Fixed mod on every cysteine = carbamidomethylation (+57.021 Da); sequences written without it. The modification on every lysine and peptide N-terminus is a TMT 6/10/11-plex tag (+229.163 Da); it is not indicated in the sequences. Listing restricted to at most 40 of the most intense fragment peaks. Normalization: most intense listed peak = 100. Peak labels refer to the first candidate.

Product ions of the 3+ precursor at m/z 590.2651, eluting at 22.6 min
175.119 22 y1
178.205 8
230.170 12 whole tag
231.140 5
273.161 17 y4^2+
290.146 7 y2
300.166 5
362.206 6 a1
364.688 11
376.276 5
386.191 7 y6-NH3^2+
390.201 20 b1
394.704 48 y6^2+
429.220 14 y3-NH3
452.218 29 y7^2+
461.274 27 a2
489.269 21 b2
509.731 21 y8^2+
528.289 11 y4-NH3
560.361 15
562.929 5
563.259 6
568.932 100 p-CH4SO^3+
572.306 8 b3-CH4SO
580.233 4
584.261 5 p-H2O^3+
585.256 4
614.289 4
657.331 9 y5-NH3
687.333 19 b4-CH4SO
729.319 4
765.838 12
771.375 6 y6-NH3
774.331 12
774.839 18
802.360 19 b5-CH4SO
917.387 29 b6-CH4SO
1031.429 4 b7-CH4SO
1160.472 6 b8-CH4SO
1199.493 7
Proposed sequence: CVM[+15.9949]DDDNEVRDR - confident, 99%
Modified residues: oxidation on M3; Formula: C65[13C]4H114N21[15N]O28S2; Calculated mass: 1767.7719 Da; Matched intensity: 79%; Cleavages seen: 8 of 11; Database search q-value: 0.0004; Species: Mus musculus; Residues the ladder does not order: M3-D4, N7-E8, V9-R10

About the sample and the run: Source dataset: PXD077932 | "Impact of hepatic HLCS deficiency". The biological material was derived from Mus musculus. Sample details: run type: fraction series; material: liver; genotype: Hlcs floxed; time: 24 h fasted; tmt mix: eGFP-injected control and iCre-injected Hlcs liver knockout; fraction: 21. The proteins underwent trypsin digestion. Mass spectrometer: Orbitrap Fusion Lumos. Fragmentation method: HCD.